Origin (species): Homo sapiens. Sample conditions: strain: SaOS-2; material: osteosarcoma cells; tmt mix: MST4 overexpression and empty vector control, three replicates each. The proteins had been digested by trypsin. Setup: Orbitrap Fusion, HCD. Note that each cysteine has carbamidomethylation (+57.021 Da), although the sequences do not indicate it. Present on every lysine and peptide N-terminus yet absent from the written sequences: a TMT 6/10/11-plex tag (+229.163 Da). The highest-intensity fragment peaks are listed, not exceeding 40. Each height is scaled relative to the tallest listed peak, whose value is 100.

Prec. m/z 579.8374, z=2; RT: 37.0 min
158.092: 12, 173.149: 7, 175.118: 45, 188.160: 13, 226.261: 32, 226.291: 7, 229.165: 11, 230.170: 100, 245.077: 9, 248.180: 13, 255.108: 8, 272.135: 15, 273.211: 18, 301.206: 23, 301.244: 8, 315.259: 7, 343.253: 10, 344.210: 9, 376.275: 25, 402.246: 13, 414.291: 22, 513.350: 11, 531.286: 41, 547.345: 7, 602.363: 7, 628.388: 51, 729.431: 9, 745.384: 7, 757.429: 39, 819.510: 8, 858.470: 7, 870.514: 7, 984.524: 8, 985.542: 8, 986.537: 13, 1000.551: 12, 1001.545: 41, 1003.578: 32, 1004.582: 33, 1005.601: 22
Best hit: ALVDELNR
Probability correct: 99%
Mods: only the fixed ones
Cleavages seen: 6 of 7
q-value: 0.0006
Source protein: Cytoplasmic dynein 2 heavy chain 1 (DYNC2H1, Q8NCM8)
Species: Homo sapiens
Matched peaks:
| m/z | ion |
|---|---|
| 158.092 | y1-NH3+ |
| 175.118 | y1+ |
| 230.170 | whole tag |
| 245.077 | internal-DE |
| 272.135 | y2-NH3+ |
| 273.211 | a1+ |
| 301.206 | b1+ |
| 402.246 | y3+ |
| 414.291 | b2+ |
| 531.286 | y4+ |
| 628.388 | b4+ |
| 729.431 | a5+ |
| 745.384 | y6+ |
| 757.429 | b5+ |
| 858.470 | y7+ |
| 870.514 | b6+ |